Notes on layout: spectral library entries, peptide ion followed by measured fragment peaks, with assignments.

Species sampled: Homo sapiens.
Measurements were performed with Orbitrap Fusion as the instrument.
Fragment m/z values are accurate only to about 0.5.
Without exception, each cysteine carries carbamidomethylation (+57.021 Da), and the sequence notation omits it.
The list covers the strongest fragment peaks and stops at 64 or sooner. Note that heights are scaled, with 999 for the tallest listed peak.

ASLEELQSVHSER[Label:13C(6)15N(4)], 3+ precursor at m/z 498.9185
129.12	329	?
130.04	212	?
131.08	358	a2
136.08	408	?
137.13	999	?
143.13	433	?
147.05	190	?
155.14	285	?
159.02	328	b2
167.05	293	?
169.10	197	?
171.03	188	?
173.11	524	?
183.11	352	?
185.12	863	y1
197.13	211	?
199.10	181	?
201.11	456	y3++ or b4++
215.12	627	?
229.12	242	?
230.05	281	?
231.08	201	?
233.12	270	?
235.16	186	?
242.13	200	?
243.08	419	?
246.18	277	?
254.09	191	?
259.07	256	?
269.40	209	?
282.19	330	?
284.14	265	?
329.18	216	?
372.13	225	?
401.26	380	y3 or b4
417.67	225	?
418.38	290	?
423.23	230	?
425.55	197	?
433.26	183	?
452.34	210	?
462.08	235	?
483.37	243	y8++
538.28	713	y4
539.14	289	y4 iso1
596.27	176	?
603.48	194	?
605.41	188	?
606.35	296	?
612.45	214	y10++
637.30	260	y5
639.28	242	?
661.54	222	?
662.48	183	?
671.28	285	?
678.28	240	?
714.38	870	?
724.33	908	y6
725.35	613	?
735.36	263	?
793.33	239	?
852.39	485	y7
853.38	210	y7 iso1
965.44	267	y8
Conf.: 99%

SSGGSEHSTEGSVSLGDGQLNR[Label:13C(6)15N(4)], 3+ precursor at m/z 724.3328
173.12	132	?
175.03	69	b2
185.06	69	y1
201.09	65	?
256.07	37	?
274.14	42	?
299.14	45	y2
412.31	69	y3
525.62	49	?
534.35	46	?
540.32	38	y4
543.12	51	?
543.81	49	?
552.44	47	b12++
585.54	46	?
597.33	389	y5
598.30	99	y5 iso1
599.38	55	?
614.31	53	?
636.42	46	?
642.21	39	b7
691.85	57	?
712.37	156	y6
713.29	60	y6 iso1
716.46	47	?
729.18	39	?
751.34	59	y7-H2O
752.38	51	?
768.31	75	?
769.38	999	y7
770.37	316	y7 iso1
771.33	76	?
785.37	49	?
830.31	56	b9
882.52	178	y8
883.47	59	y8 iso1
911.41	38	?
941.34	38	b10-H2O
951.50	49	y9-H2O
959.41	73	b10
960.41	76	?
969.52	365	y9
970.52	190	?
971.39	46	?
972.49	40	?
998.44	58	?
999.30	40	?
1016.36	74	b11
1017.51	58	b11 iso1
1068.42	43	?
1085.40	246	b12-H2O
1086.40	129	b12-H2O iso1
1087.44	42	?
1097.37	40	?
1103.40	165	b12
1104.42	77	b12 iso1
1154.38	44	?
1173.70	40	?
1184.47	47	b13-H2O
1185.41	40	b13-H2O iso1
1202.50	58	b13
1271.45	101	b14-H2O
1272.43	76	b14-H2O iso1
1289.54	65	b14
Conf.: 99%

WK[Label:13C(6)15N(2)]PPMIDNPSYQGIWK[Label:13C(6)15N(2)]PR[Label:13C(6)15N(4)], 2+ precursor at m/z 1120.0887
159.02	20	?
167.07	13	y1-H2O
170.01	19	?
185.06	15	y1
229.06	14	?
262.09	27	?
282.16	42	y2
306.20	45	b2-NH3
323.18	13	b2
326.11	21	?
403.17	13	b3-NH3
411.19	23	?
418.33	20	y3
439.23	33	?
440.20	13	?
457.26	18	?
465.18	19	?
551.25	16	?
554.26	62	?
555.22	25	?
571.13	14	?
579.22	14	?
604.35	23	y4
668.29	24	?
774.49	21	y6
807.48	14	?
862.52	16	?
902.52	23	y7
910.71	88	y15++
911.61	27	?
950.20	74	?
951.05	32	?
959.20	999	y16++
960.00	336	?
961.36	18	?
989.54	30	?
990.56	25	?
999.58	18	?
1027.19	20	y17++
1112.06	19	?
1152.56	15	?
1242.63	19	?
1248.66	21	?
1249.64	143	y10
1250.61	90	y10 iso1
1251.63	34	?
1361.60	14	?
1362.83	24	?
1363.63	93	y11
1364.62	68	y11 iso1
1365.66	14	?
1478.69	45	y12
1479.64	40	y12 iso1
1480.66	14	?
1591.73	22	y13
1592.76	17	y13 iso1
1636.72	14	?
1722.79	13	?
1819.76	28	y15
1820.81	32	y15 iso1
1821.79	15	?
1916.78	26	y16
1917.83	34	y16 iso1
1918.80	16	?
Conf.: 99%